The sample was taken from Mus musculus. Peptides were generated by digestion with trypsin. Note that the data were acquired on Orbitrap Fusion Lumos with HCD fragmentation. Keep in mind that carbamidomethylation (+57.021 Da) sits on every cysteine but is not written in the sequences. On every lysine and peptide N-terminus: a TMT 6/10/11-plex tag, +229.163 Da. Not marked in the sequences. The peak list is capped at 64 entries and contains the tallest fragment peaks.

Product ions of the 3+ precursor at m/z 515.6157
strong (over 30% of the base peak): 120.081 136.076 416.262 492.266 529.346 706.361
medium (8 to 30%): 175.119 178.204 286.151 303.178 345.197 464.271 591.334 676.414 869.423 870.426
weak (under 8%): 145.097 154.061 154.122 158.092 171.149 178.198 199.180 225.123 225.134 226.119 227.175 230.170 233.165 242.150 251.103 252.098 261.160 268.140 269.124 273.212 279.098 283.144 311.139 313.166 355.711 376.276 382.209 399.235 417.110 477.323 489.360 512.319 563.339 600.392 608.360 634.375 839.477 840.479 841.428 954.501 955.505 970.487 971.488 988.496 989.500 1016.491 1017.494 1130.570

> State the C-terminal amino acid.
Arginine, written R.

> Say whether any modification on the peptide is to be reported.
No, none.

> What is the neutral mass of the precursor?
1543.825 Da, obtained as 3 × (m/z − 1.00728).

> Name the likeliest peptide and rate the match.
DFVDYFLIQR (99%)

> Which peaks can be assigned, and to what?
imm. F at 120.081 | imm. Y at 136.076 | y1-NH3+ at 158.092 | y1+ at 175.119 | LI-CO internal at 199.180 | LI internal at 227.175 | whole tag at 230.170 | FL-CO internal at 233.165 | IQ internal at 242.150 | DY-CO internal at 251.103 | FL internal at 261.160 | DY internal at 279.098 | YF-CO internal at 283.144 | y2-NH3+ at 286.151 | y2+ at 303.178 | YF internal at 311.139 | b1+ at 345.197 | y3-NH3+ at 399.235 | y3+ at 416.262 | a2+ at 464.271 | b2+ at 492.266 | y4-NH3+ at 512.319 | y4+ at 529.346 | a3+ at 563.339 | b3+ at 591.334 | y5+ at 676.414 | b4+ at 706.361 | y6+ at 839.477 | a5+ at 841.428 | b5+ at 869.423 | y7+ at 954.501 | a6+ at 988.496 | b6+ at 1016.491